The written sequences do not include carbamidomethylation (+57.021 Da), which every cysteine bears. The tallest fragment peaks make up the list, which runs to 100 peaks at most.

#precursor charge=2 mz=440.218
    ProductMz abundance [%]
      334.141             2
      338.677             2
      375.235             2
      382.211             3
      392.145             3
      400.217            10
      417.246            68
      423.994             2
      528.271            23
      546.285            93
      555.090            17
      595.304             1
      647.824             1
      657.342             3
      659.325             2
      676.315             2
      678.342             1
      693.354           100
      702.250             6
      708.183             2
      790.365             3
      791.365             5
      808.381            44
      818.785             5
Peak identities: 417.246 is y3 +LER | 546.285 is y4 +E | 693.354 is y5 +F | 808.381 is y6 +D | 334.141 is b3 +ADF | 400.217 is y3-NH3 | 528.271 is y4-H2O | 790.365 is y6-H2O | 791.365 is y6-NH3 | 392.145 is DFE internal
Candidate sequences: {"ADFELER": "more likely than not", "ADFEIER": "less likely"}
Measured neutral mass: 878.421 Da

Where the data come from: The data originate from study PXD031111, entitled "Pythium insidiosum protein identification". Source species: Pythium sp. PV So7. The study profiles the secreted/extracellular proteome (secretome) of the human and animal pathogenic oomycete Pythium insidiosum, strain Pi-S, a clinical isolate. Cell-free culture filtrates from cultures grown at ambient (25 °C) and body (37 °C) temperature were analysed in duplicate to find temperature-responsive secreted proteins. Sample details: strain: Pi-S; material: cell-free culture filtrate; medium: Sabouraud dextrose broth; time: 7 days; treatment: 37 °C (body temperature). Protease used: trypsin. Instrument | Bruker Daltonics micrOTOF series.